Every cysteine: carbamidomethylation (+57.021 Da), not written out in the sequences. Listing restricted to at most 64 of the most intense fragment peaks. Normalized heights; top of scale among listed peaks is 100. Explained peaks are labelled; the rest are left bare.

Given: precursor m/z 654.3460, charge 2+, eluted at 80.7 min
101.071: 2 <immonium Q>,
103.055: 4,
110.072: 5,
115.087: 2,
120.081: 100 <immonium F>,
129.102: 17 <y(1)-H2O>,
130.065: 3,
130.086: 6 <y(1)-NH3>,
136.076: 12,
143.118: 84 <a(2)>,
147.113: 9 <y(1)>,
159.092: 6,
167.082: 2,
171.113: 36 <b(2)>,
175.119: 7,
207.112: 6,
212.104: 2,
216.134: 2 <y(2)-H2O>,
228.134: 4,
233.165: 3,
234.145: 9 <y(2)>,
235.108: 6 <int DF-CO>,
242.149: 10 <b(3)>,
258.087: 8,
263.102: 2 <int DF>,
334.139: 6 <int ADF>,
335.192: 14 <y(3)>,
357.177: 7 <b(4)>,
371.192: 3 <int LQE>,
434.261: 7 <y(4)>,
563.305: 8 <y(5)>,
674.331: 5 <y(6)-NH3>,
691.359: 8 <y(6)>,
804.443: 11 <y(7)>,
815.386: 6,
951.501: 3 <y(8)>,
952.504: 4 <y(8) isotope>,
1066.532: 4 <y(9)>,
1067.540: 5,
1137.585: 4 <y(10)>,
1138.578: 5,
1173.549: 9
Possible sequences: {"GIADFLQEVTSK": "confident, 99%"}
Modified residues: none | Formula: C58H94N14O20 | Calculated mass: 1306.6769 Da | Mass error: +0.4 ppm | Intensity explained: 80% | Cleavages seen: 10 of 11 | From protein: ABC transporter G family member 34 (ABCG34, Q7PC87) | Protein positions: 449-460 | Neutral mass: 1306.677 Da

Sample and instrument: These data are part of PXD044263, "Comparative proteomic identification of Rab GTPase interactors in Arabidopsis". Species of origin: Arabidopsis thaliana. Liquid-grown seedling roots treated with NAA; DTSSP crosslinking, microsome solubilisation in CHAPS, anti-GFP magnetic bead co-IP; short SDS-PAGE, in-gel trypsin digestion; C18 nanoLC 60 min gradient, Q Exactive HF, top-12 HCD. Sample conditions: strain: Col-0; material: roots; treatment: naphthyl acetic acid; dose: 5 µM; time: 3 days after treatment (17 days growth); medium: 0.3x Murashige and Skoog, 1% sucrose, liquid; extract: anti-GFP co-immunoprecipitation of crosslinked microsomes. Proteolysis was carried out with trypsin.